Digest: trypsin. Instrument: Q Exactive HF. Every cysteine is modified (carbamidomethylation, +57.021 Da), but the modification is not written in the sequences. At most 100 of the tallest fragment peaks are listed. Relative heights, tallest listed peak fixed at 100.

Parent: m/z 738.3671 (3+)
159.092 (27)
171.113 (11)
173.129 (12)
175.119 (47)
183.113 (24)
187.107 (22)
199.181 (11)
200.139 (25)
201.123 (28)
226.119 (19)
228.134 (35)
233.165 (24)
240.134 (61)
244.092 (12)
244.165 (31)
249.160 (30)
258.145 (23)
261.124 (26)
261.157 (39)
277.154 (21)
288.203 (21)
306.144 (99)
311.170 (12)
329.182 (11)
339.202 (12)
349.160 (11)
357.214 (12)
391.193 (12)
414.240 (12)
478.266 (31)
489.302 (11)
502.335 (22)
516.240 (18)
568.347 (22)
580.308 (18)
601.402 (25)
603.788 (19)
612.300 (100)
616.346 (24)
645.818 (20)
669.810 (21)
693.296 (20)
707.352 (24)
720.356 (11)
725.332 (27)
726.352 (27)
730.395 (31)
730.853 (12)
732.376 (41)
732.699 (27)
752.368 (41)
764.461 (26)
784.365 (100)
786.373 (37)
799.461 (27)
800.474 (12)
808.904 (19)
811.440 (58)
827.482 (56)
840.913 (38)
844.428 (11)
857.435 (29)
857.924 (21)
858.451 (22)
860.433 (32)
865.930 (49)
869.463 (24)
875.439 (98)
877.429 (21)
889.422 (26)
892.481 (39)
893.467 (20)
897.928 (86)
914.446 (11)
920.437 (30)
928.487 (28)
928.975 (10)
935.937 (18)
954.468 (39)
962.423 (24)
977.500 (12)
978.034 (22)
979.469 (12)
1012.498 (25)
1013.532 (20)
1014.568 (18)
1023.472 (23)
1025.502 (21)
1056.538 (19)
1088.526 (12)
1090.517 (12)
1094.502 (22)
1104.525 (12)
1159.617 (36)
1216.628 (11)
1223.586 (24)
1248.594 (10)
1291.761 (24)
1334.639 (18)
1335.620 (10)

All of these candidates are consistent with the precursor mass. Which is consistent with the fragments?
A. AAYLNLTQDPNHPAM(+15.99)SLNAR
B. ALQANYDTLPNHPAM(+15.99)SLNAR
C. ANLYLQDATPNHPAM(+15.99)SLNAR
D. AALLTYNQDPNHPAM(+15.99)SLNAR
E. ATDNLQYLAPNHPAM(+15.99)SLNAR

A, AAYLNLTQDPNHPAM(+15.99)SLNAR. In terms of matched b and y ions, the counts are 12 for A, 6 for B, 6 for C, 8 for D and 6 for E.

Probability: 0.99
Annotated peaks:
175.119  y1
707.352  y6
875.439  y8
1012.498  y9
1223.586  y11
612.300  y11 2+
669.810  y12 2+
784.365  y14 2+
840.913  y15 2+
897.928  y16 2+
954.468  y17 2+
306.144  b3
811.440  y8-CH4SO
603.788  y11-NH3 2+
725.332  y13-NH3 2+
752.368  y14-CH4SO 2+
808.904  y15-CH4SO 2+
865.930  y16-CH4SO 2+
889.422  y16-NH3 2+
516.240  b5-NH3
311.170  int NLT-H2O
329.182  int NLT
349.160  int PNH